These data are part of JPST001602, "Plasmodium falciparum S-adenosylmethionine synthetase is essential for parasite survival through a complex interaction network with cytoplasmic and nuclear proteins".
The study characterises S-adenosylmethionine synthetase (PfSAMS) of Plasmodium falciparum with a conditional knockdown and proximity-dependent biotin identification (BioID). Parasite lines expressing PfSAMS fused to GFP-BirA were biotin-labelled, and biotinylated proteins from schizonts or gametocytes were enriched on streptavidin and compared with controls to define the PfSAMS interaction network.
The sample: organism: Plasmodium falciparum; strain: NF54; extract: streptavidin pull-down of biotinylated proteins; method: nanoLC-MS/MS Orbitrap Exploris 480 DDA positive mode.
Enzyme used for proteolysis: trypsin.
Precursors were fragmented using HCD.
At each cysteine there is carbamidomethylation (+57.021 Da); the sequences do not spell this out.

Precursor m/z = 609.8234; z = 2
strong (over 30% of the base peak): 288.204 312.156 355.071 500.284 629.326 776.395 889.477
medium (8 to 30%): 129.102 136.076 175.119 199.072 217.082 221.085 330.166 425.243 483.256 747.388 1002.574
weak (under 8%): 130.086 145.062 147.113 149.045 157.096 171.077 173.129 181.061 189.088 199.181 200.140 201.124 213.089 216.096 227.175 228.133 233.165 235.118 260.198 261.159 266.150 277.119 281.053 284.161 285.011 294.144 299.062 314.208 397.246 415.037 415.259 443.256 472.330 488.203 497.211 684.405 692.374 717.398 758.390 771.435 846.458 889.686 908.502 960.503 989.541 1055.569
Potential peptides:
#1 ESLLFEPDLR (prob. 99%)
Error: +2.5 ppm
Share of listed intensity explained: 69%
Cleavages seen: 7 of 9
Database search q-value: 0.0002
Measured neutral mass: 1217.632 Da
Peak assignments: 173.129 (internal SL-28); 175.119 (y1); 189.088 (a2); 199.072 (b2-18); 199.181 (internal LL-28); 201.124 (internal SL); 213.089 (internal PD); 217.082 (b2); 227.175 (internal LL); 233.165 (internal LF-28); 261.159 (internal LF); 277.119 (internal FE); 288.204 (y2); 312.156 (b3-18); 314.208 (internal SLL); 330.166 (b3); 415.259 (a4); 425.243 (b4-18); 443.256 (b4); 483.256 (y4-17); 500.284 (y4); 629.326 (y5); 758.390 (y6-18); 776.395 (y6); 889.477 (y7)
Likely co-fragmented peptide: GVTSVSQIFHSPDLAIR (3+, m/z 609.67): 157.096 (b2); 684.405 (y6); 771.435 (y7); 908.502 (y8); 1055.569 (y9)